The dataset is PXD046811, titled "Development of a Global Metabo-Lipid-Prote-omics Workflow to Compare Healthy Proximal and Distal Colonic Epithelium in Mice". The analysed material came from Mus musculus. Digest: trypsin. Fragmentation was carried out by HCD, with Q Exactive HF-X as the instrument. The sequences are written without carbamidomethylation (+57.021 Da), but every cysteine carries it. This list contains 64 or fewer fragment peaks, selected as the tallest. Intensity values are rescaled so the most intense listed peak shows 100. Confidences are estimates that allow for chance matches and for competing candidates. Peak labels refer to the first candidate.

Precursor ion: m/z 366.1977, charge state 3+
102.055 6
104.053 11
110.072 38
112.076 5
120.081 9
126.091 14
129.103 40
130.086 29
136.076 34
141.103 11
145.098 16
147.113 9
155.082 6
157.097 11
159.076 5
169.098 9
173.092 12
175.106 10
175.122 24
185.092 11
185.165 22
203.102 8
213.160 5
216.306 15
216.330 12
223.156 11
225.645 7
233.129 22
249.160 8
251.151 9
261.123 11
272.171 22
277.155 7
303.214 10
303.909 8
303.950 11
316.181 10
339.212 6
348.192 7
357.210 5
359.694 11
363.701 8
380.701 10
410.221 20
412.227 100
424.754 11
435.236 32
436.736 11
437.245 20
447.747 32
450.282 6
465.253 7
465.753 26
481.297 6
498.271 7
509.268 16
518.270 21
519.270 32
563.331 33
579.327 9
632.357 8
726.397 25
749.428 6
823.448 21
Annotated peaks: 175.12 is y1 +R; 272.17 is y2 +P; 435.24 is y3 +Y; 563.33 is y4 +K; 726.40 is y5 +Y; 363.70 is y5^2; 823.45 is y6 +P; 412.23 is y6^2; 447.75 is y7^2 +A; 498.27 is y8^2 +T; 203.10 is b2 +TT; 185.09 is b2-H2O; 175.11 is a2; 136.08 is imm. Y
Best hit: TTAPYKYPR
Confidence in the match: 99%
PTMs: none
Theoretical neutral mass: 1095.5713 Da
Mass error: -0.0 ppm
Backbone bonds with an ion: 8 of 8
Organism: Mus musculus
Neutral mass: 1095.571 Da
Stretches of unproven order: none